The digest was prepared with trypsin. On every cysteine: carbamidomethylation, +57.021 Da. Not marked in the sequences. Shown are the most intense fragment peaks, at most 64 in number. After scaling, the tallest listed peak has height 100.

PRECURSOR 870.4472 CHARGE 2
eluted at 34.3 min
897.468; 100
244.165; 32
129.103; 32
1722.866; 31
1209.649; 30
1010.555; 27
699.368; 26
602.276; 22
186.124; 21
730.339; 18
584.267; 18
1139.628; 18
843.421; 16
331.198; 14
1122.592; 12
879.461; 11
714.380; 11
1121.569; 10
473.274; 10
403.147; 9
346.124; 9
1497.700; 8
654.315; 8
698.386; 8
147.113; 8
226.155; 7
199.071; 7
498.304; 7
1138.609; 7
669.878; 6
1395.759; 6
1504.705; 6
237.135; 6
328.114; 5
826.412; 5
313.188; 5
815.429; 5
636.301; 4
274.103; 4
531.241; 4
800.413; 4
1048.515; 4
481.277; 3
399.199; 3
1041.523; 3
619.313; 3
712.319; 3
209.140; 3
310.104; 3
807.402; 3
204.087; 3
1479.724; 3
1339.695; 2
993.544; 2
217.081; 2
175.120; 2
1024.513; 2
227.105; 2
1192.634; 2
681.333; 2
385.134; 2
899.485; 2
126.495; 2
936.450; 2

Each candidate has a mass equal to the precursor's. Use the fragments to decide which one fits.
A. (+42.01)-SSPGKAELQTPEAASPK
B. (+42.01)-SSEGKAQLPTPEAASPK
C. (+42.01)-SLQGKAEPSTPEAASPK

B.

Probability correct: 99%
Fragment annotation:
y_1-H2O+: 129.103
y_1+: 147.113
int GK: 186.124
b_2-H2O+: 199.071
b_2+: 217.081
y_2-H2O+: 226.155
int PE: 227.105
y_2+: 244.165
int SEG: 274.103
y_3-H2O+: 313.188
b_3-H2O+: 328.114
y_3+: 331.198
b_3+: 346.124
b_4-H2O+: 385.134
b_4+: 403.147
y_5+: 473.274
b_5+: 531.241
b_6-H2O+: 584.267
b_6+: 602.276
y_7+: 699.368
b_7-H2O+: 712.319
b_7+: 730.339
y_8+: 800.413
a_8+: 815.429
b_8+: 843.421
y_9-H2O+: 879.461
y_9+: 897.468
y_10+: 1010.555
b_10+: 1041.523
y_11+: 1138.609
y_12+: 1209.649